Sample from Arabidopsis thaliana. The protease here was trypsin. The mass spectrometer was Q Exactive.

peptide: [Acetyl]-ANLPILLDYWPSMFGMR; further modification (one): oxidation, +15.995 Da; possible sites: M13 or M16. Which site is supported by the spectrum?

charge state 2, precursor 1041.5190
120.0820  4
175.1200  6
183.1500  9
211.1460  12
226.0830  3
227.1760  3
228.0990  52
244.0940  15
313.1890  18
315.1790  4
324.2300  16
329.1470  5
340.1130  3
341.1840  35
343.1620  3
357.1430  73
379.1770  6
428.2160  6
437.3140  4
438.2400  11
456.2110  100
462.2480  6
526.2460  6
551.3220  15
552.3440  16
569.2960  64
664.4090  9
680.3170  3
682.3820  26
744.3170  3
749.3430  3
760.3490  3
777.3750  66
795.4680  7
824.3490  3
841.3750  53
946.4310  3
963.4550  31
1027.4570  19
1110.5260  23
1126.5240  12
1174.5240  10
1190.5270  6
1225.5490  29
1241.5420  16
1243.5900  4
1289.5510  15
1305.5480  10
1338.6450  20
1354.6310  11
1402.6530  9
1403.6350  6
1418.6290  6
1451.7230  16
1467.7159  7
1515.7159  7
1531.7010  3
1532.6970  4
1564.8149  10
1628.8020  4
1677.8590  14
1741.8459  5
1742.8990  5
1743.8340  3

The location is M16: [Acetyl]-ANLPILLDYWPSMFGM[Oxidation]R. y3 at 379.1770 and y4 at 526.2460 will fit M16 but will not fit M13.

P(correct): 0.99
Labelled peaks:
mz,ion
777.38,y7-64
841.38,y7
228.10,b2
341.18,b3
963.46,y8-64
1027.46,y8
313.19,a3
324.23,LPI internal
552.34,PILLD internal
1241.54,y10-64
551.32,b5
1677.86,y14-64
1126.52,y9-64
1354.63,y11-64
438.24,b4
1305.55,y10
664.41,b6
1467.72,y12-64
379.18,y3
1418.63,y11
526.25,y4
175.12,y1
462.25,y4-64
1190.53,y9
1741.85,y14
437.31,LPIL internal
120.08,F immonium
1532.70,y12 M+1
315.18,y3-64
744.32,y6
1531.70,y12
1743.83,b15-17
824.35,y7-17